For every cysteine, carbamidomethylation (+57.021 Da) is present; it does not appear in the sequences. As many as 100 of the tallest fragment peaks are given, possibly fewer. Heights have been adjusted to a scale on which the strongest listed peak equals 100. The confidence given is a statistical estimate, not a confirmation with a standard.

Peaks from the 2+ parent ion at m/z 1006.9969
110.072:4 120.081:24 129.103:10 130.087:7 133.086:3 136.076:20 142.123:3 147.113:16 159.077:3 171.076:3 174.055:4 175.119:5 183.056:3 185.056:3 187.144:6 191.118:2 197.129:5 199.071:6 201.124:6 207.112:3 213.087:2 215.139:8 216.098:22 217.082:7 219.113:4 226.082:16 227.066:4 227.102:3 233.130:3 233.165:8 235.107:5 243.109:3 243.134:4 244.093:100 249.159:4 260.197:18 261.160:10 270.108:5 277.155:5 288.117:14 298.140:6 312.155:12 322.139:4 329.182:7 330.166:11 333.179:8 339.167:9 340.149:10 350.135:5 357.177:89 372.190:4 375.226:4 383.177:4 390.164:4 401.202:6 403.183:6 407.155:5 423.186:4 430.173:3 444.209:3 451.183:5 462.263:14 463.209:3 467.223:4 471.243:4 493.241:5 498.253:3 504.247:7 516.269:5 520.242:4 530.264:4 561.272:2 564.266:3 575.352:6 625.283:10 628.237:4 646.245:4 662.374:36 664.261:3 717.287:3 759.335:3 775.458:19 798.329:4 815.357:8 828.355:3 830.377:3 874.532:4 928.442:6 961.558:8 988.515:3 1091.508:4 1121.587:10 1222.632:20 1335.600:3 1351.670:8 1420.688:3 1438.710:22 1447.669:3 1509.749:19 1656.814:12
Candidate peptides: {"NELFASETCSVISLSDIK": "very strong"}
Molecular formula: C86H141N21O32S
Stretches of unproven order: N1-E2, S13-S15
Marked peaks:
- y1 +K, 147.113
- y2 +I, 260.197
- y3 +D, 375.226
- y6 +SLS, 662.374
- y7 +I, 775.458
- y8 +V, 874.532
- y9 +S, 961.558
- y10 +C, 1121.587
- y11 +T, 1222.632
- y12 +E, 1351.670
- y13 +S, 1438.710
- y14 +A, 1509.749
- y15 +F, 1656.814
- b2 +NE, 244.093
- b3 +L, 357.177
- b4 +F, 504.247
- y1-H2O, 129.103
- y1-NH3, 130.087
- y13-H2O, 1420.688
- b2-H2O, 226.082
- b2-NH3, 227.066
- b3-H2O, 339.167
- b3-NH3, 340.149
- a2, 216.098
- a3, 329.182
- int(AS), 159.077
- int(FA-CO), 191.118
- int(SE-H2O), 199.071
- int(IS), 201.124
- int(EL-CO), 215.139
- int(SE), 217.082
- int(FA), 219.113
- int(LF-CO), 233.165
- int(EL), 243.134
- int(LF), 261.160
- int(ASE-H2O), 270.108
- int(ASE), 288.117
- int(SLSD), 403.183
- Imm-F, 120.081

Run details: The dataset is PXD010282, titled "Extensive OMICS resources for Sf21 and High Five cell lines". Organisms in this study: Spodoptera frugiperda and Trichoplusia ni. Recorded for this sample: strain: Sf21; material: cells; extract: tryptic peptides, high pH reversed-phase prefractionated; method: MaxQuant Andromeda peak list, HCD FTMS. The peptides result from digestion with trypsin. Fragment peaks have been charge-reduced to 1+ wherever their charge could be determined.